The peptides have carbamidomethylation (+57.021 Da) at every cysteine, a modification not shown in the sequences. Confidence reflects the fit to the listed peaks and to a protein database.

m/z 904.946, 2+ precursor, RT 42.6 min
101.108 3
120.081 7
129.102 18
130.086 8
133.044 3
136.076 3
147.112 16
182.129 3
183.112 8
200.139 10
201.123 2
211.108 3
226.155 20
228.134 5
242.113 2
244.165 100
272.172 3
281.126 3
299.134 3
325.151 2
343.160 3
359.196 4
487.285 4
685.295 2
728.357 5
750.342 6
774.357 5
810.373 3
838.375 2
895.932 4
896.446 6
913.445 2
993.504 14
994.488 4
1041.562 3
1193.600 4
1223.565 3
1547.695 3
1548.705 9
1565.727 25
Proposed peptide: QVDCLSLPPATFVDPK and a sodium ion in place of a proton (+21.982 Da), position not fixed by the fragments (confidence 0.90)
Precursor neutral mass: 1807.877 Da
Annotation:
101.108,Imm-K
120.081,Imm-F
129.102,y1-H2O
130.086,y1-NH3
133.044,Imm-C(cam)
147.112,y1
183.112,internal LS-H2O
200.139,a2
201.123,internal LS
211.108,b2-NH3
226.155,y2-H2O
228.134,b2
244.165,y2
325.151,b3-H2O
343.160,b3
685.295,b6-H2O
728.357,y6
895.932,precursor-H2O++
896.446,y8
913.445,b8
993.504,y9
1548.705,b14-NH3
1565.727,b14

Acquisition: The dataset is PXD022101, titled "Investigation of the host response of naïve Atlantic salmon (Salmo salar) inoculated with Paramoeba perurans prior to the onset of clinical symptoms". Derived from Salmo salar. Experimental condition: material: blood serum. Proteolysis: trypsin. How were the spectra acquired? On Q Exactive, using HCD.